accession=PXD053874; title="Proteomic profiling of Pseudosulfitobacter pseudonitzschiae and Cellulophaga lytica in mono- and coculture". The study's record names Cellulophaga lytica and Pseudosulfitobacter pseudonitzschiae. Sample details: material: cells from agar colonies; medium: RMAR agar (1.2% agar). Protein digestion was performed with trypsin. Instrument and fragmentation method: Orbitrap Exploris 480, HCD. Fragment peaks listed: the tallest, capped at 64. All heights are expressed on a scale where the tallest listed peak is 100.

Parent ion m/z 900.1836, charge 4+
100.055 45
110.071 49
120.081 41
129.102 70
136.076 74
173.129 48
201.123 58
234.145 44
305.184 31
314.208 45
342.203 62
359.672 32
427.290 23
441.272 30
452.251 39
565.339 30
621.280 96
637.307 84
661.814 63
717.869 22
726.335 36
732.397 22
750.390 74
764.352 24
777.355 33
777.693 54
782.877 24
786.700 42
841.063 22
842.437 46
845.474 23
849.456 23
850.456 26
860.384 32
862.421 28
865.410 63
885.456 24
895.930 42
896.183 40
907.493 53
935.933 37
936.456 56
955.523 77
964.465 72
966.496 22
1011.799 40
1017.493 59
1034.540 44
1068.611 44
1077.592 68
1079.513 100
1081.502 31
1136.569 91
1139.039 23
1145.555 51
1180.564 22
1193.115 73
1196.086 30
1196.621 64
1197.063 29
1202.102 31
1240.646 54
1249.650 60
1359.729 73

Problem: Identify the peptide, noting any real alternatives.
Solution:
1) GREMFPFVDKDELYFSSDGHYGLGGLDIFASK - 0.99

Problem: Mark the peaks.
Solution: {"immonium H": 110.071, "immonium F": 120.081, "y1-18": 129.102, "immonium Y": 136.076, "y2": 234.145, "y3": 305.184, "b6^2+": 359.672, "y4": 452.251, "y5": 565.339, "b5": 621.280, "b11^2+": 661.814, "y14^2+": 717.869, "b12^2+": 726.335, "b13^2+": 782.877, "b20^3+": 786.700, "y8": 850.456, "y17^2+": 862.421, "b7": 865.410, "p-17^4+": 895.930, "p-17^4+ 13C": 896.183, "y9": 907.493, "b8": 964.465, "b27^3+": 1011.799, "y19^2+": 1017.493, "y11": 1077.592, "b9": 1079.513, "y12": 1240.646, "y13-18": 1359.729}
Likely also present: LDLVYQILDVQAANPK (2+), giving b3 342.203, b4 441.272, b6 732.397, y8 842.437, b7 845.474, y9 955.523, y10 1068.611